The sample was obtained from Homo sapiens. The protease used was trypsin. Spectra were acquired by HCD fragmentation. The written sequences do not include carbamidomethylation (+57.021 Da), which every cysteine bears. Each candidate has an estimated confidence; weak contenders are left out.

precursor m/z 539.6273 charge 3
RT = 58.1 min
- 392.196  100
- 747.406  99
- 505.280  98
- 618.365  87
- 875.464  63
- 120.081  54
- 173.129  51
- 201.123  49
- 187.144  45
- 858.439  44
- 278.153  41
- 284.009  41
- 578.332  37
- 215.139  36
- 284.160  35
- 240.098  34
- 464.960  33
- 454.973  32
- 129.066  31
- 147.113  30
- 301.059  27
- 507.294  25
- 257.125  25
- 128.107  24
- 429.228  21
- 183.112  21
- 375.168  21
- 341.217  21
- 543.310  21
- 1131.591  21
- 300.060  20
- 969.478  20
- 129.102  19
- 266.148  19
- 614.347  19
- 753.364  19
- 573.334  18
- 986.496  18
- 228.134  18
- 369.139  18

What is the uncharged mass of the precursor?
1615.860 Da, i.e. (m/z − 1.00728) × 3.

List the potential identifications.
VTTLAGAQQELLNMK (0.99)

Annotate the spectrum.
* 392.196 = y3
* 747.406 = y6
* 505.280 = y4
* 618.365 = y5
* 875.464 = y7
* 173.129 = a2
* 201.123 = b2
* 187.144 = int TL-CO
* 858.439 = y7-NH3
* 278.153 = y2
* 215.139 = int TL
* 284.160 = b3-H2O
* 129.066 = int AG
* 147.113 = y1
* 257.125 = int QQ
* 429.228 = y7-H2O^2+
* 183.112 = b2-H2O
* 375.168 = y3-NH3
* 341.217 = int LLN
* 543.310 = b6
* 1131.591 = y10
* 129.102 = y1-H2O
* 614.347 = b7
* 986.496 = y8-NH3
* 228.134 = int LN

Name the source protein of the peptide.
Coiled-coil domain-containing protein 107 (CCDC107, Q8WV48), residues 138 to 152.

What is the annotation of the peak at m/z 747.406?
What appears at m/z 747.406 is y6, namely the last 6 residues (ELLNMK), charge 1+.

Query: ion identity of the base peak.
The identity of the m/z 392.196 peak is y3: the last 3 residues (NMK), charge 1+.